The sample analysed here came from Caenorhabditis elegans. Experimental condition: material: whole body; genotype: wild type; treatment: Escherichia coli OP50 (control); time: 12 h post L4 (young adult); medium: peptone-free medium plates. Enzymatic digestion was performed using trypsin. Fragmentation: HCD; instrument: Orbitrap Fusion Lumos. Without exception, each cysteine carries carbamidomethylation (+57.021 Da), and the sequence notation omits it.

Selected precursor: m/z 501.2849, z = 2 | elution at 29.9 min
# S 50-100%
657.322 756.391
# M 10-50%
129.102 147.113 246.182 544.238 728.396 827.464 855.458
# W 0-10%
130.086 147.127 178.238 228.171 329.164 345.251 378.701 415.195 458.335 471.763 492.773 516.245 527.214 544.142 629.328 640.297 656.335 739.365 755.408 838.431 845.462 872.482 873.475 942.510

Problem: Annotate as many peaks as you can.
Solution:
y1 147.113
y2 246.182
y3 345.251
y4 458.335
y7 845.462
b3 415.195
b4 544.238
b5 657.322
b5 2+ 329.164
b6 756.391
b6 2+ 378.701
b7 855.458
y1-H2O 129.102
y1-NH3 130.086
y2-H2O 228.171
b4-NH3 527.214
b5-NH3 640.297
b6-NH3 739.365
b7-NH3 838.431
a4 516.245
a5 629.328
a6 728.396
a7 827.464
parent-NH3 2+ 492.773

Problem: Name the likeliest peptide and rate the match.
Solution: REEEIVVK, 99%

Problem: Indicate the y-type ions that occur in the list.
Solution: y1, y2, y3, y4 and y7.

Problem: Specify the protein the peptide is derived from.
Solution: Vitellogenin-3 (vit-3, Q9N4J2), residues 1365 to 1372; number of other genes with the same peptide: 2.

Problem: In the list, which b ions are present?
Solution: b3, b4, b5, b6 and b7.